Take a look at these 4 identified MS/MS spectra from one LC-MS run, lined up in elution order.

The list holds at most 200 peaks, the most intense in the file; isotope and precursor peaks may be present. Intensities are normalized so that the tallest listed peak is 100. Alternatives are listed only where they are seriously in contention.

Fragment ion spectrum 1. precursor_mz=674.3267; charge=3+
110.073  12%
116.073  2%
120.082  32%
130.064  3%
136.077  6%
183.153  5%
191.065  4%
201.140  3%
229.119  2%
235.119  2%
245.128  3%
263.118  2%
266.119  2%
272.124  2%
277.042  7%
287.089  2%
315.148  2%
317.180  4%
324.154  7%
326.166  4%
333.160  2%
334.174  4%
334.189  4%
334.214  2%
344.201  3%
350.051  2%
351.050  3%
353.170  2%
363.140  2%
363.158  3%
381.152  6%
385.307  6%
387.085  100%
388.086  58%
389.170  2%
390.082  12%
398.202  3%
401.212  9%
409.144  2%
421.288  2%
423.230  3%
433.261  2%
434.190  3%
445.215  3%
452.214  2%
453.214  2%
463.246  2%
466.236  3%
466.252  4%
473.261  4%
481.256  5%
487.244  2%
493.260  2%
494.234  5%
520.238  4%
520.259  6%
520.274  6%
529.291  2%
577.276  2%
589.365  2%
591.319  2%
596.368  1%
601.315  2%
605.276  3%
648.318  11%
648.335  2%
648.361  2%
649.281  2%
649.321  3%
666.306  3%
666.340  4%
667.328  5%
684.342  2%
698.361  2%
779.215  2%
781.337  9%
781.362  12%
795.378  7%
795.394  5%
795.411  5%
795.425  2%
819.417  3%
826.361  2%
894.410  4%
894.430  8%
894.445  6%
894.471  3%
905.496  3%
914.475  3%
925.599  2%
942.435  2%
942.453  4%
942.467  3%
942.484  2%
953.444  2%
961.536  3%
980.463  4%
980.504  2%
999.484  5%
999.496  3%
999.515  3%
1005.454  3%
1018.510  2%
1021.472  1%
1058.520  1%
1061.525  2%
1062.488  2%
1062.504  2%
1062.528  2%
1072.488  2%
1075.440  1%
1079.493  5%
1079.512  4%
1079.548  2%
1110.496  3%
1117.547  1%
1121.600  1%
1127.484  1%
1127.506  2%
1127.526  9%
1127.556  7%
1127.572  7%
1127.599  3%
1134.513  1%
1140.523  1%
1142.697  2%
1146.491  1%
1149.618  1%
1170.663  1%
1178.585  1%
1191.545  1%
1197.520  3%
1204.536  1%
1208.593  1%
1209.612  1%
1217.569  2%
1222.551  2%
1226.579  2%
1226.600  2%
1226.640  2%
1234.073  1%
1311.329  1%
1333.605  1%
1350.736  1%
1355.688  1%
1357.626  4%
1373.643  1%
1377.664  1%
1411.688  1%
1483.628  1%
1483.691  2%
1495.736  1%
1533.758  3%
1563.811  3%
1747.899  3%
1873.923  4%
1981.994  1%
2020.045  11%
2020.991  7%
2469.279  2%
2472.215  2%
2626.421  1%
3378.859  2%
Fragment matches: 191.065 y2, 401.212 y4, 666.306 y6, 781.337 y7, 894.430 y8, 1079.512 y10, 1226.579 y11, 1873.923 y16, 245.128 b2, 344.201 b3, 481.256 b4, 667.328 b5, 334.174 b5²⁺, 795.394 b6, 398.202 b6²⁺, 942.467 b7, 999.484 b8, 1127.556 b9, 1355.688 b11, 1483.691 b12, 520.259 y5-H2O, 648.318 y6-H2O, 649.281 y6-NH3, 1005.454 y9-NH3, 1061.525 y10-H2O, 1062.488 y10-NH3, 1208.593 y11-H2O, 605.276 y11-NH3²⁺, 463.246 b4-H2O, 1110.496 b9-NH3, 914.475 a7, 2020.991 parent, 326.166 int(PID), 333.160 int(QFG), 334.189 int(PVH), 381.152 int(DQH), 494.234 int(LDQH), 520.274 int(PVHW), 110.073 Imm-H, 120.082 Imm-F, 1062.528 y10-H2O M+1
Peptide matches: {"FPVHWQFGQLDQHPIDG": "99%"}
Molecular formula: C95H129N25O25
Monoisotopic mass: 2019.9591 Da
Explained intensity: 29%
Bond coverage: 14 of 16
Organism: Homo sapiens
Neutral mass: 2019.958 Da
Order not shown by the fragments: P14-I15, D16-G17

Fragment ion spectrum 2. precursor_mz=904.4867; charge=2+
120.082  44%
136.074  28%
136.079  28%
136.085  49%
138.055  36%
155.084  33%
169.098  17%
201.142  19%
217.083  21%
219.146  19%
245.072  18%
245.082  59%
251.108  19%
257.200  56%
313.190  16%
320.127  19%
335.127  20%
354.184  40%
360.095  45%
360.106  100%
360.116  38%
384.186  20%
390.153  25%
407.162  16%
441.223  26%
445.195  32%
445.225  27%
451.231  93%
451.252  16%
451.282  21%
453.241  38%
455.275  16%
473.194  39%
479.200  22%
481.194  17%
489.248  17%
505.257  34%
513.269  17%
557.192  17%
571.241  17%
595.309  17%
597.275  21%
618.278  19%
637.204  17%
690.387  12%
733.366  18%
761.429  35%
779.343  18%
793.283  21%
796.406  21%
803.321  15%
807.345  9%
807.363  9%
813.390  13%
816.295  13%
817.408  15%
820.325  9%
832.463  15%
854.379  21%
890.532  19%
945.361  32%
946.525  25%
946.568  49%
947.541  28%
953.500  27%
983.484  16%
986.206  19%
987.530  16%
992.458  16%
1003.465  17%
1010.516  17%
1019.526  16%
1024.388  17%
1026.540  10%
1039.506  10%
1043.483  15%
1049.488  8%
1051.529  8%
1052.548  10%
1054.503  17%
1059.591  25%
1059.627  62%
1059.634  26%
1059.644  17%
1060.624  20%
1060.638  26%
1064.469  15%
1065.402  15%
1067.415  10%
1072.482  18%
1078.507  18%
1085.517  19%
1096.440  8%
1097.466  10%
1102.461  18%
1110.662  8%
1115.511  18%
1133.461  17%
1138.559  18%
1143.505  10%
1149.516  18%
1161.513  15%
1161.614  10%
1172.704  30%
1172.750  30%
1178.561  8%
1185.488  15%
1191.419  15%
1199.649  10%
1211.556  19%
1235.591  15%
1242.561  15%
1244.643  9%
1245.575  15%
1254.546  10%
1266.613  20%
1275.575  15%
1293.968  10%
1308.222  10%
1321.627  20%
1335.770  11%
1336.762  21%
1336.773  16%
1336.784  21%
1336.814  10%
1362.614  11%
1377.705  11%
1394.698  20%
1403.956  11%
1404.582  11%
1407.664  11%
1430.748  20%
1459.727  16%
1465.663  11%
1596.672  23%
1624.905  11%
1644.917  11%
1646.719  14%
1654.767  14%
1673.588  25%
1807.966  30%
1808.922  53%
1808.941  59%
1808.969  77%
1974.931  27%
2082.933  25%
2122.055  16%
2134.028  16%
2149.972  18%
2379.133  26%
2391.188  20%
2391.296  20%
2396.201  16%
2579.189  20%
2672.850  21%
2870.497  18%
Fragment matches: 690.387 y6, 761.429 y7, 946.568 y9, 1059.634 y10, 1172.704 y11, 1335.770 y12, 245.072 b2, 360.106 b3, 473.194 b4, 817.408 b15²⁺, 217.083 a2, 445.195 a4, 1807.966 parent, 120.082 Imm-F, 136.074 Imm-Y, 1060.624 y10 M+1, 1060.638 y10 M+1, 1336.773 y12 M+1, 1808.941 parent M+1
Peptide matches: {"DEDIYLLGKATLPGFR": "90%"}
Molecular formula: C83H130N20O25
Monoisotopic mass: 1806.9516 Da
Explained intensity: 18%
Bond coverage: 9 of 15
Organism: Homo sapiens
Neutral mass: 1806.959 Da
Order not shown by the fragments: D1-E2, G8-K9, T11-F15

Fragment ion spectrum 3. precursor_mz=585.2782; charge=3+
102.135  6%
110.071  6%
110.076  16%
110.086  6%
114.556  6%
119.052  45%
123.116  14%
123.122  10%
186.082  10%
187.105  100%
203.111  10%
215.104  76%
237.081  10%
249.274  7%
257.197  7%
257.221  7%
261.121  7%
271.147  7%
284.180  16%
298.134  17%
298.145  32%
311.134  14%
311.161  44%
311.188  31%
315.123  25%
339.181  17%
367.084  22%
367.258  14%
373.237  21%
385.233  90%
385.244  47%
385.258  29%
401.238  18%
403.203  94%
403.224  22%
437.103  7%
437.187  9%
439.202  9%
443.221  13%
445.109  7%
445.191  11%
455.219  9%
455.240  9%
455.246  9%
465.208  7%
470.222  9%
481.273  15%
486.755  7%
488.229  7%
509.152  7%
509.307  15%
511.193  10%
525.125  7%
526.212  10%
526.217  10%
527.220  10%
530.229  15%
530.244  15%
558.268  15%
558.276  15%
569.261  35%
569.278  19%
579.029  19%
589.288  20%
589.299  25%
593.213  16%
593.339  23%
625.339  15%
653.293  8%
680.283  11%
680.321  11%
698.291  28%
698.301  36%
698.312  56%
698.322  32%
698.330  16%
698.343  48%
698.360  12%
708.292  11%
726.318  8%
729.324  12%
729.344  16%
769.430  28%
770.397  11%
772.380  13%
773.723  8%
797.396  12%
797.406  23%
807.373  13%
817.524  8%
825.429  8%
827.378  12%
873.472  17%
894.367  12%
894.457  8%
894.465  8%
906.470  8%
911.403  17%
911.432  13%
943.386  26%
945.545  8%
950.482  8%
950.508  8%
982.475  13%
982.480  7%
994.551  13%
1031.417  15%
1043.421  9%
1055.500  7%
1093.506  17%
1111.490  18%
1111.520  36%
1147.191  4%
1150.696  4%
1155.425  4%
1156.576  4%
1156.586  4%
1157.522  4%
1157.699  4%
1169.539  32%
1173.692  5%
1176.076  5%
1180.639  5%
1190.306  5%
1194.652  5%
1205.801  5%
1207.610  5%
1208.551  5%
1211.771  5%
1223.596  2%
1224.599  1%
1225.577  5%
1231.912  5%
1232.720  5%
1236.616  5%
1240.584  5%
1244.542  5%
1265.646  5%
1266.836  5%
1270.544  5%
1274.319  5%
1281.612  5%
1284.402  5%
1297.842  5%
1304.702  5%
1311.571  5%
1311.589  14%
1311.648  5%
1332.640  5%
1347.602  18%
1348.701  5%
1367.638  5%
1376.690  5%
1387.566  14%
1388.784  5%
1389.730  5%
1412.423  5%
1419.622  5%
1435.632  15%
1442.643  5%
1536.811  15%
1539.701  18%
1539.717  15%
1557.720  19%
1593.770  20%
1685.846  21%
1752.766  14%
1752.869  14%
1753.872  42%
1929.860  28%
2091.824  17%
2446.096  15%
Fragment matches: 455.219 y4, 569.261 y5, 698.312 y6, 797.396 y7, 911.432 y8, 982.475 y9, 1111.490 y10, 1311.589 y12, 1539.717 y14, 770.397 y14²⁺, 215.104 b2, 443.221 b4, 530.244 b5, 772.380 b7, 680.283 y6-H2O, 894.367 y8-NH3, 1093.506 y10-H2O, 1207.610 y11-NH3, 625.339 b6-H2O, 825.429 b8-H2O, 1281.612 b12-H2O, 187.105 a2, 445.191 int(DSIE), 110.071 Imm-H
Peptide matches: {"DVIDSIEANVENAEVH": "99%"}
Molecular formula: C73H116N20O30
Monoisotopic mass: 1752.8166 Da
Explained intensity: 20%
Bond coverage: 10 of 15
Organism: Homo sapiens
Neutral mass: 1752.813 Da
Order not shown by the fragments: D1-V2, I3-D4, A13-H16

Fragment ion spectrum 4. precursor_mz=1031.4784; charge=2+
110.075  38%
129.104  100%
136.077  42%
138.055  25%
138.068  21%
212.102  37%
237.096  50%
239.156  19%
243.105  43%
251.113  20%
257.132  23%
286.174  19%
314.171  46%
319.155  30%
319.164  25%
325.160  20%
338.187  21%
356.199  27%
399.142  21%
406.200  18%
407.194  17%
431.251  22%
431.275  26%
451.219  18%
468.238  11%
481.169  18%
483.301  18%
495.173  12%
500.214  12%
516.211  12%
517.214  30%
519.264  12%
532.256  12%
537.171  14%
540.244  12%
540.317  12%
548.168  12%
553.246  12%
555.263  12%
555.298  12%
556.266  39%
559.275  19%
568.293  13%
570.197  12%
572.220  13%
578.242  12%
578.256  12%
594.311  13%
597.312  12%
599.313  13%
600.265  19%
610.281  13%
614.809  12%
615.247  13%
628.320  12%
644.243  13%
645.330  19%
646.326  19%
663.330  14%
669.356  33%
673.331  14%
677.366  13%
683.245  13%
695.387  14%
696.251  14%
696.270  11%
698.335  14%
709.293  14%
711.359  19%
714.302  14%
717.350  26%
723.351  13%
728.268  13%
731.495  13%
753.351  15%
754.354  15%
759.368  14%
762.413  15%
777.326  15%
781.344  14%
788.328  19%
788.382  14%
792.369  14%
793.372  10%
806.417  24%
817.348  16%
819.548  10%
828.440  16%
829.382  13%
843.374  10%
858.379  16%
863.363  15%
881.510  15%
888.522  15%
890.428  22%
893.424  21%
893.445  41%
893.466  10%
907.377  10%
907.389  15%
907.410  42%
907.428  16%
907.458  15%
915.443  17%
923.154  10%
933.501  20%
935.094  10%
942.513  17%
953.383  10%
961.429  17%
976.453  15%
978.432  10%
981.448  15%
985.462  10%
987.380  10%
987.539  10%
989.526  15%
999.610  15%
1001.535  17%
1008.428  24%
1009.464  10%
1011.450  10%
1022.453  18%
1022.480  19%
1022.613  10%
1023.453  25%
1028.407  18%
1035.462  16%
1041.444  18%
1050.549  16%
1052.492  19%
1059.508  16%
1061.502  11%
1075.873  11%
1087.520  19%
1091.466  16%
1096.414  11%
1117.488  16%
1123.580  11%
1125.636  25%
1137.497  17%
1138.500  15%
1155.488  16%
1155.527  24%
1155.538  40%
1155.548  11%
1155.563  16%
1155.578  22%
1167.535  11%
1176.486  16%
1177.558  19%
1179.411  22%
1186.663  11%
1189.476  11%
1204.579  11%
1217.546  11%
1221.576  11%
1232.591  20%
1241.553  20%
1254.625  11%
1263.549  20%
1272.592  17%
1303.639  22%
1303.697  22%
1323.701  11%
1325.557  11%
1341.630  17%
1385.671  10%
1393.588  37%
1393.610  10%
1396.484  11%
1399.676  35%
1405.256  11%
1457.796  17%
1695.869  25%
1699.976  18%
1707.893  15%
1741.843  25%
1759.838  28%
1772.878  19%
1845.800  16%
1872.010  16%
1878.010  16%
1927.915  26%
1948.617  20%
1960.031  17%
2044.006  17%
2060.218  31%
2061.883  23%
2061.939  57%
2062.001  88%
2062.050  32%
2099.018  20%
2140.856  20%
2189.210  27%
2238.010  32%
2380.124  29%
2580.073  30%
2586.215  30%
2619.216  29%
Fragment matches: 319.164 y3, 406.200 y4, 907.410 y9, 1022.453 y10, 1393.588 y13, 314.171 b3, 556.266 b5, 669.356 b6, 806.417 b7, 893.445 b8, 1155.538 b10, 578.256 b10²⁺, 1399.676 b12, 792.369 y8-H2O, 788.382 b7-H2O, 1023.453 b9-NH3, 1137.497 b10-H2O, 863.363 b16-H2O²⁺, 286.174 a3, 1022.480 parent-H2O²⁺, 2061.939 parent, 793.372 y8-H2O M+1, 1138.500 b10-H2O M+1
Peptide matches: {"(ac)-SAIQNLHSFDPFADASKGD": "99%"}
Molecular formula: C90H132N24O32
Monoisotopic mass: 2060.9439 Da
Explained intensity: 16%
Bond coverage: 10 of 18
Organism: Homo sapiens
Neutral mass: 2060.942 Da
Order not shown by the fragments: S1-I3, Q4-N5, P11-F12, A13-A15, K17-D19

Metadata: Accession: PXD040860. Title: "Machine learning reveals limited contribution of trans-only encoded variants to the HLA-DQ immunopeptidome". Sample species: Homo sapiens. HLA-DQ affinity purification with SPVL3 antibody from cell pellets, acid elution, offline C18 RP-HPLC fractionation at pH 2 (2-min fractions), with iRT peptides added; nanoLC C18 gradient, TripleTOF 5600, positive mode IDA with CID. Recorded for this sample: run type: fraction series; strain: IHW09072; material: HLA-homozygous B lymphoblastoid cells; medium: RPMI with 15% fetal bovine serum and sodium pyruvate; extract: HLA-DQ-bound peptides (SPVL3 antibody affinity eluate); fraction: RP-HPLC fraction 24. Enzyme: none (no digestion step). The experiment used TripleTOF 5600 as its mass spectrometer.